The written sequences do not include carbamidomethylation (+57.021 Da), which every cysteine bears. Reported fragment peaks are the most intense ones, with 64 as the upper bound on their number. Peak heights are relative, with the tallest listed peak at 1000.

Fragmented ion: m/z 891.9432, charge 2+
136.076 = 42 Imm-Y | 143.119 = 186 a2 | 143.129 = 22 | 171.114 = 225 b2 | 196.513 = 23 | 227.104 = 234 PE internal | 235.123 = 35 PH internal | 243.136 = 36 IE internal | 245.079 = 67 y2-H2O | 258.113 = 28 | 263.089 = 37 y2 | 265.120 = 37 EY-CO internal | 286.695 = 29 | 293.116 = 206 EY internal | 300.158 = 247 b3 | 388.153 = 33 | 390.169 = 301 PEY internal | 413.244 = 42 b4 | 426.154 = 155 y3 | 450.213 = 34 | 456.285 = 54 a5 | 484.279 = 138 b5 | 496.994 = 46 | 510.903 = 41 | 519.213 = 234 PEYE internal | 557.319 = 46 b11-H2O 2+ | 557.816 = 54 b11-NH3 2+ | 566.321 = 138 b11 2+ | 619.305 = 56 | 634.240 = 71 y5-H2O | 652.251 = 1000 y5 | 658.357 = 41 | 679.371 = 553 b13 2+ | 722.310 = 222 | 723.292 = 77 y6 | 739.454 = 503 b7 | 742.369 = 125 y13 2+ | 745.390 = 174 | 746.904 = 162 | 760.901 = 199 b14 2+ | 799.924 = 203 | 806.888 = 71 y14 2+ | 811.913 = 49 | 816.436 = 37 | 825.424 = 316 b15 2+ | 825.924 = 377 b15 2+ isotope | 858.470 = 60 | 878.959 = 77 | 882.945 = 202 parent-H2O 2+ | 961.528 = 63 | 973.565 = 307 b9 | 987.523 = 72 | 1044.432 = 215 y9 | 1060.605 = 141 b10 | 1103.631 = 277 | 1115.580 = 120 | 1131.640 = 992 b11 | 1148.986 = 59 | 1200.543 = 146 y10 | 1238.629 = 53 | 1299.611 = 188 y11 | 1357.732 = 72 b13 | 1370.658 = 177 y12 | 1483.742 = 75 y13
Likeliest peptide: GIELAVRPHSAPEYED
Match probability: 0.99
Mods: none
Elemental formula: C78H119N21O27
Calculated mass: 1781.8584 Da
Cleavages seen: 12 of 15
Precursor neutral mass: 1781.872 Da
Residues whose order the peaks leave open: G1-I2, P8-H9, P12-E13

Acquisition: Species: Homo sapiens. Fragmented using HCD.